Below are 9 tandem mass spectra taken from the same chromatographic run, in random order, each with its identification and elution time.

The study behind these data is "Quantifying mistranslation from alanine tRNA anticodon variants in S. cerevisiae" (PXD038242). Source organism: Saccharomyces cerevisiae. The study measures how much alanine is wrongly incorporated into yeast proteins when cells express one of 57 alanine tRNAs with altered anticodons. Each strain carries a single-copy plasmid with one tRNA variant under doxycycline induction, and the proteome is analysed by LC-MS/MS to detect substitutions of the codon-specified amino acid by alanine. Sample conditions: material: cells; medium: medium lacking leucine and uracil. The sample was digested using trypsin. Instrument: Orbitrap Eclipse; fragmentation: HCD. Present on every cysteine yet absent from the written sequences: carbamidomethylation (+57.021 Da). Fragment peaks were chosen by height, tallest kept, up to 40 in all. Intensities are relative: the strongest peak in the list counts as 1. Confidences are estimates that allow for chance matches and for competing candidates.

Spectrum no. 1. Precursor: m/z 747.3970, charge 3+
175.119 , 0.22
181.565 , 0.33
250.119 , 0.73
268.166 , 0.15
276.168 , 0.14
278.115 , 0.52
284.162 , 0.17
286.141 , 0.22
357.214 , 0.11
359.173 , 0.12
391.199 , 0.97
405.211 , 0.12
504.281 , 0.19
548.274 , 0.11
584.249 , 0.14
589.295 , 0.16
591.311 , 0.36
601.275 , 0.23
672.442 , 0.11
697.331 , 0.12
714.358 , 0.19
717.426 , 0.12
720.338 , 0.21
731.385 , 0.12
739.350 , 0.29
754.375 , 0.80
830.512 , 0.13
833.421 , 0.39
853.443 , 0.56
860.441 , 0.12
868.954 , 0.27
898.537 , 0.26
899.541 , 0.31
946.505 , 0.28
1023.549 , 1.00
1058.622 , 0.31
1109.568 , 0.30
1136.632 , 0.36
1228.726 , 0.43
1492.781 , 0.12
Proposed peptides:
1. NYIIPFNNQIK[Acetyl]VYSVETR | 0.99
Peak annotations: y1 at 175.12, a2 at 250.12, y2 at 276.17, b2 at 278.12, int PFN at 359.17, b3 at 391.20, y3 at 405.21, b4 at 504.28, y5 at 591.31, int PFNNQ at 601.28, int PFNNQI at 714.36, b6-NH3 at 731.39, y6 at 754.38, y7 at 853.44, b14-NH3²⁺ at 860.44, b14²⁺ at 868.95, y8 at 1023.55, y9 at 1136.63, y12 at 1492.78
Elution time: 78.1 minutes

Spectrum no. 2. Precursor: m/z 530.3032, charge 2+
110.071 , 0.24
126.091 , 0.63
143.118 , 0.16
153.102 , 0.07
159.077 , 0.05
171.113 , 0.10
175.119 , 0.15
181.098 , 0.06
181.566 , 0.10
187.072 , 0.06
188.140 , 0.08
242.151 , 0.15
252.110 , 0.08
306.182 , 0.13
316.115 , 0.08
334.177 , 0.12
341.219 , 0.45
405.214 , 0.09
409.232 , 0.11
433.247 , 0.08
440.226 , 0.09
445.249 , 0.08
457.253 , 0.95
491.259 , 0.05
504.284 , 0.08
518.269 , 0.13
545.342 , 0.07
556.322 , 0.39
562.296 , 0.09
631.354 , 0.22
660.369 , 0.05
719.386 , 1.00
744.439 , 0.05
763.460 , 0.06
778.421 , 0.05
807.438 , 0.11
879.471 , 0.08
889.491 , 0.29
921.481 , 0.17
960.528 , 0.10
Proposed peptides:
1. VAK[Acetyl]YVPQGR | 0.99
Peak annotations: imm K(ac)-NH3 at 126.09, a2 at 143.12, b2-H2O at 153.10, b2 at 171.11, y1 at 175.12, int AK[Acetyl] at 242.15, int K[Acetyl]Y-CO at 306.18, int K[Acetyl]Y at 334.18, b3 at 341.22, int AK[Acetyl]Y at 405.21, int K[Acetyl]YV at 433.25, y4-NH3 at 440.23, y7²⁺ at 445.25, y4 at 457.25, b4 at 504.28, y5 at 556.32, y6 at 719.39, y7 at 889.49, y8 at 960.53
Likely co-fragmented peptide: GEEILSGAQR [z=2] - b2 at 187.07, b3 at 316.12, y5 at 518.27, y6 at 631.35, y7 at 744.44
Elution time: 25.0 minutes

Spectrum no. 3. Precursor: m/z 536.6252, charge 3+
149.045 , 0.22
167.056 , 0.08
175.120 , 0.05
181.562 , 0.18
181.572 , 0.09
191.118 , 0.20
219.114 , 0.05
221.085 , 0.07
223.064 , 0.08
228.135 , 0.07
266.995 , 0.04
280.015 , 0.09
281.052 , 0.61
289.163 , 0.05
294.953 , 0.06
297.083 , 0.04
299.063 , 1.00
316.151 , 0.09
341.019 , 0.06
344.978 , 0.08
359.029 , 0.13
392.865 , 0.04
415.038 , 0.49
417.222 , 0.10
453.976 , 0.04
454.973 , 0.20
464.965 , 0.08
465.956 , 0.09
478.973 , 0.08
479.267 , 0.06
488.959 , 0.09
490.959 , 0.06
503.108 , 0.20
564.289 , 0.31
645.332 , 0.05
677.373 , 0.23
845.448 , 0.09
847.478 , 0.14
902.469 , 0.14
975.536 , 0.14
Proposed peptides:
1. AFSDLVQK[Acetyl]LFQNR | 0.99
Peak annotations: y1 at 175.12, a2 at 191.12, b2 at 219.11, y2 at 289.16, int SDL at 316.15, y3 at 417.22, y4 at 564.29, y5 at 677.37, y6 at 847.48, y7 at 975.54
Elution time: 93.5 minutes

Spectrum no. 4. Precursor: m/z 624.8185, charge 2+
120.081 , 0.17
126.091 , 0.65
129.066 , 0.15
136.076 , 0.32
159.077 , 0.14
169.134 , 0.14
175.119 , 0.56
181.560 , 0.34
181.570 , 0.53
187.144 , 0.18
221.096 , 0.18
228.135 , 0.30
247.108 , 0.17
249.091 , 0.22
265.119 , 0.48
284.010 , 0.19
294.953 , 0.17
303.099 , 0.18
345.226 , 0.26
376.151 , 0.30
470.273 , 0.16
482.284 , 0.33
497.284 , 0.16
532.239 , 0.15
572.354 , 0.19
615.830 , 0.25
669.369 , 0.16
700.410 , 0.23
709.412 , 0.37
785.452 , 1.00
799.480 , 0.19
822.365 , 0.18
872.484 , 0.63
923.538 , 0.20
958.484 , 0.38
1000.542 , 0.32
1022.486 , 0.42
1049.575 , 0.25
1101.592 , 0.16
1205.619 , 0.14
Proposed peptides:
1. M[Oxidation]TQSPALSLER | 0.99
Peak annotations: y1 at 175.12, a2 at 221.10, b2 at 249.09, y7 at 785.45, y8 at 872.48, y9 at 1000.54, y10 at 1101.59
Elution time: 35.1 minutes

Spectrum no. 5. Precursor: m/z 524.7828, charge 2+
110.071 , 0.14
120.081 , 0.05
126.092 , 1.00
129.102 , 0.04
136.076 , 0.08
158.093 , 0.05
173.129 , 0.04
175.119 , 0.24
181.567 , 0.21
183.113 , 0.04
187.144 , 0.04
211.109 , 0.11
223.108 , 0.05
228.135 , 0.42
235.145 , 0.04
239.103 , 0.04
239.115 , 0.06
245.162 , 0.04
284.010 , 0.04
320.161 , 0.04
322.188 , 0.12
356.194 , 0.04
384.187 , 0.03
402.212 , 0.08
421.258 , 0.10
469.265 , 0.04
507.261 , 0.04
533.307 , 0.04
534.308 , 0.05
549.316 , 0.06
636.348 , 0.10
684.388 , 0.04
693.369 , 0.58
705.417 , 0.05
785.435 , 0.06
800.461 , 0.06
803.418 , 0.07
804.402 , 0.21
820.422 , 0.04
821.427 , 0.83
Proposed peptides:
1. GK[Acetyl]QGSQVFR | 0.95
Peak annotations: imm F at 120.08, imm K(ac)-NH3 at 126.09, y1-NH3 at 158.09, y1 at 175.12, b2-NH3 at 211.11, b2 at 228.14, y2 at 322.19, b3 at 356.19, y7-H2O²⁺ at 402.21, y3 at 421.26, y4 at 549.32, y5 at 636.35, y6 at 693.37, y7-H2O at 803.42, y7-NH3 at 804.40, y7 at 821.43
Elution time: 22.2 minutes

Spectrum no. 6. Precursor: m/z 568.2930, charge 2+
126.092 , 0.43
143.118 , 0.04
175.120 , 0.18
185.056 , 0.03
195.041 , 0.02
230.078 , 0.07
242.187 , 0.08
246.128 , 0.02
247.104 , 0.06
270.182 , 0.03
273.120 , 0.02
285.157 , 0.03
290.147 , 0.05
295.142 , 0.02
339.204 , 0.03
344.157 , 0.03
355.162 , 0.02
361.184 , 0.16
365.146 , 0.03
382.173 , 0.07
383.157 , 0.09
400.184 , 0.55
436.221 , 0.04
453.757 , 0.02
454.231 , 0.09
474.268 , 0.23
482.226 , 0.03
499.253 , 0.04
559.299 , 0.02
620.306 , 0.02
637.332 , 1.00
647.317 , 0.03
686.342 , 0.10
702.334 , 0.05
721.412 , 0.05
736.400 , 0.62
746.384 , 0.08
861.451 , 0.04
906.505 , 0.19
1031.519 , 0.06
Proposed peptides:
1. DNK[Acetyl]VYLADR | 0.99
Peak annotations: imm K(ac)-NH3 at 126.09, imm K(ac) at 143.12, y1 at 175.12, b2 at 230.08, int K[Acetyl]V-CO at 242.19, int K[Acetyl]V at 270.18, y2-NH3 at 273.12, int NK[Acetyl] at 285.16, y2 at 290.15, y3-NH3 at 344.16, y3 at 361.18, b3-H2O at 382.17, b3-NH3 at 383.16, b3 at 400.18, y7²⁺ at 453.76, y4 at 474.27, b4-NH3 at 482.23, b4 at 499.25, y5-NH3 at 620.31, y5 at 637.33, y6 at 736.40, y7 at 906.51
Elution time: 33.8 minutes

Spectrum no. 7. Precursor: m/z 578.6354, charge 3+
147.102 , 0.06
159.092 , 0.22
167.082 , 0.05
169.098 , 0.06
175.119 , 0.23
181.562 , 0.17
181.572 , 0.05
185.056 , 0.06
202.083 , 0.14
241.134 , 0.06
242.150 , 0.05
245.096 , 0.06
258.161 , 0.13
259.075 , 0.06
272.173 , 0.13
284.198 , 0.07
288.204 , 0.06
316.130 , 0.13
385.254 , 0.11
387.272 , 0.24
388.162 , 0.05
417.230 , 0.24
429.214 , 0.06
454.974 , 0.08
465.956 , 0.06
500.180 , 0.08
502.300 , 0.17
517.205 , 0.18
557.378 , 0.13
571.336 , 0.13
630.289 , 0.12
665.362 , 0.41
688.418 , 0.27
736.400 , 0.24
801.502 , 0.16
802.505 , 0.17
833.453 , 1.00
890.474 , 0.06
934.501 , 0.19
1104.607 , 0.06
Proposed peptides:
1. SNWEIK[Acetyl]TPAYDIVR | 0.99
Peak annotations: imm W at 159.09, int PA at 169.10, y1 at 175.12, b2-NH3 at 185.06, b2 at 202.08, int IK[Acetyl] at 284.20, int WE at 316.13, y3 at 387.27, b3 at 388.16, y7²⁺ at 417.23, int WEI at 429.21, b4-NH3 at 500.18, y4 at 502.30, b4 at 517.21, b5 at 630.29, y5 at 665.36, y6 at 736.40, y7 at 833.45, y8 at 934.50, y9 at 1104.61
Elution time: 68.7 minutes

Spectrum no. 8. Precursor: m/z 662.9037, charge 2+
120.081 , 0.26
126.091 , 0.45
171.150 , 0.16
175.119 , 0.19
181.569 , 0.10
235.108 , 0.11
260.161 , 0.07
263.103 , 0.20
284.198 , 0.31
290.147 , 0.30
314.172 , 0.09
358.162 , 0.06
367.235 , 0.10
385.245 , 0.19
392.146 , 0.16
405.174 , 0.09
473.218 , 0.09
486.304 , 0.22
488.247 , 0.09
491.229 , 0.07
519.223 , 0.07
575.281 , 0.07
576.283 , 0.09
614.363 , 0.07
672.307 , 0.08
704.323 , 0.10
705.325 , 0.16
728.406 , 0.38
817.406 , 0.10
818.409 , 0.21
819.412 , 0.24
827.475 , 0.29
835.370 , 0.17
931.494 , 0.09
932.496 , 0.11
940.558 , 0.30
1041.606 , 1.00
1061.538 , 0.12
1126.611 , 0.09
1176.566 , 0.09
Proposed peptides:
1. LK[Acetyl]TLVNQPLTR | 0.98
Peak annotations: imm K(ac)-NH3 at 126.09, y1 at 175.12, b2 at 284.20, b3-H2O at 367.24, b3 at 385.25, y4 at 486.30, y5 at 614.36, y6 at 728.41, y7 at 827.48, y8 at 940.56, y9 at 1041.61
Elution time: 47.7 minutes

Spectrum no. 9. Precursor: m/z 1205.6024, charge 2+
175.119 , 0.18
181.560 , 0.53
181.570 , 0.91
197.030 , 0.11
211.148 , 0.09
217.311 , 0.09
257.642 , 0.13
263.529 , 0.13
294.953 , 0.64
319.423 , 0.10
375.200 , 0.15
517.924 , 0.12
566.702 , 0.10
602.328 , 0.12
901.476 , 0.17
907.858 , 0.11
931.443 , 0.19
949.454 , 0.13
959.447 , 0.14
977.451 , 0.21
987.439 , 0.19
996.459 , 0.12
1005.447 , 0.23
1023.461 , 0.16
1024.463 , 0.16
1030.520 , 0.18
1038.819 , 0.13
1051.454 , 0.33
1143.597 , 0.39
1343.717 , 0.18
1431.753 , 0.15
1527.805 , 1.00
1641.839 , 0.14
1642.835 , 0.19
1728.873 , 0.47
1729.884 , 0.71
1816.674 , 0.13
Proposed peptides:
1. GFYTNVSNPSSILEK[Acetyl]ENIAER | 0.99
Peak annotations: y1 at 175.12, y3 at 375.20, y5 at 602.33, y7 at 901.48, y8 at 1030.52, y9 at 1143.60, y11 at 1343.72, y13 at 1527.81, y14 at 1641.84, y14 isotope at 1642.84, y15 at 1728.87, y15 isotope at 1729.88
Elution time: 71.0 minutes